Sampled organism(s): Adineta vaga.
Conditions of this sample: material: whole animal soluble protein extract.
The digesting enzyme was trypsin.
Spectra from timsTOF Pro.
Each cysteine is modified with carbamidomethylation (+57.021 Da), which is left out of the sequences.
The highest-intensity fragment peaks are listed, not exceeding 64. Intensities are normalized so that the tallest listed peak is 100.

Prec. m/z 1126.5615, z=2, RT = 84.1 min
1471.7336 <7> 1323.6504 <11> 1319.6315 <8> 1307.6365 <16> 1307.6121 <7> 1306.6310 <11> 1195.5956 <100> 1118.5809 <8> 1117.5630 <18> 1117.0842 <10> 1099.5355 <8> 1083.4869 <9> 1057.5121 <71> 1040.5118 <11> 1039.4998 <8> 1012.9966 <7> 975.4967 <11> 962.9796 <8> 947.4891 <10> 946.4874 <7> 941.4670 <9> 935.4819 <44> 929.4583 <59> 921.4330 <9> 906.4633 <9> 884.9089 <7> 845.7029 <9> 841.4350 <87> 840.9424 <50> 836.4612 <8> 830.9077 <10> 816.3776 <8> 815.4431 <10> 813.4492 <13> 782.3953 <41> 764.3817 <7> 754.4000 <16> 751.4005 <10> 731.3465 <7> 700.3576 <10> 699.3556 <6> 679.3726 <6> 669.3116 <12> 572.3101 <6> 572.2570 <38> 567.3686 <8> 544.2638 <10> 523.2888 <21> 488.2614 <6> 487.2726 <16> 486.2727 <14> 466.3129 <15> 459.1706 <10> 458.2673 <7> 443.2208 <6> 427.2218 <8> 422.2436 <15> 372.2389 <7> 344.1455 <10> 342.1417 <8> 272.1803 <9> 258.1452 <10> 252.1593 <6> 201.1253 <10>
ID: VDIDEPLFQPYPSDITFQK
Estimated confidence: secure
Also possible: none
PTMs: none | Formula: C105H154N22O33 | Theoretical neutral mass: 2251.1049 Da | Error: +1.6 ppm | Share of listed intensity explained: 60% | Bonds covered: 11 of 18 | Neutral mass: 2251.108 Da
Ion assignments: 258.1452 y2-NH3, 344.1455 internal DID, 422.2436 y3, 443.2208 b4, 486.2727 internal PLFQ, 523.2888 y4, 544.2638 a5, 572.2570 b5, 669.3116 b6, 751.4005 y6, 754.4000 a7, 764.3817 b7-H2O, 782.3953 b7, 840.9424 y14²⁺, 929.4583 b8, 935.4819 y8, 962.9796 y16²⁺, 1039.4998 b9-H2O, 1040.5118 b9-NH3, 1057.5121 b9, 1117.5630 precursor-H2O²⁺, 1195.5956 y10, 1306.6310 y11-NH3, 1307.6365 y11-NH3+i, 1323.6504 y11